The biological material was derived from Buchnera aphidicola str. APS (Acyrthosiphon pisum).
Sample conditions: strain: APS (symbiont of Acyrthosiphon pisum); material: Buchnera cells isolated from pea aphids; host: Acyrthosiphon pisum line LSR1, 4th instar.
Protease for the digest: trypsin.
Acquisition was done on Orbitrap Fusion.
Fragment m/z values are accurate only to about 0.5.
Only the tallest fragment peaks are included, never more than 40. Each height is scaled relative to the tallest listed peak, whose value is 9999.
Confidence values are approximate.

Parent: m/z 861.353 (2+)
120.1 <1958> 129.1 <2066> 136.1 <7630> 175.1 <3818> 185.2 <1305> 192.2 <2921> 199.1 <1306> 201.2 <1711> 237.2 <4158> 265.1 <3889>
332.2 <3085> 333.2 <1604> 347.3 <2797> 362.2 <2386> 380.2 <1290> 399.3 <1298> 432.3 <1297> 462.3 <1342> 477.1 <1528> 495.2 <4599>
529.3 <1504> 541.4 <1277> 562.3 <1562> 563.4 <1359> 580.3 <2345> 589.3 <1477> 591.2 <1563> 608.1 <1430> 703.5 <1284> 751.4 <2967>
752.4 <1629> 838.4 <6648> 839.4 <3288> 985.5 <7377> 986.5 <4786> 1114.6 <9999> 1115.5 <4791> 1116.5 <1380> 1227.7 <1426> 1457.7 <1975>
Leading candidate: YTDDIEFSC[Carbamidomethyl]EDATR
P(correct): 0.99
Mods: carbamidomethylation on C9
Molecular formula: C71H104N18O30S
Explained intensity: 70%
Cleavages seen: 11 of 13
Source protein: 2-isopropylmalate synthase (leuA, Q9ZEY8)
Residues whose order the peaks leave open: Y1-T2, A12-T13
Identified fragments: 175.1 = y1 +R; 347.3 = y3 +AT; 462.3 = y4 +D; 591.2 = y5 +E; 751.4 = y6 +C[Carbamidomethyl]; 838.4 = y7 +S; 985.5 = y8 +F; 1114.6 = y9 +E; 1227.7 = y10 +I; 1457.7 = y12 +DD; 265.1 = b2 +YT; 380.2 = b3 +D; 495.2 = b4 +D; 608.1 = b5 +I; 362.2 = b3-H2O; 477.1 = b4-H2O; 237.2 = a2; 580.3 = a5; 120.1 = imm(F); 752.4 = y6 iso1; 839.4 = y7 iso1; 986.5 = y8 iso1; 1115.5 = y9 iso1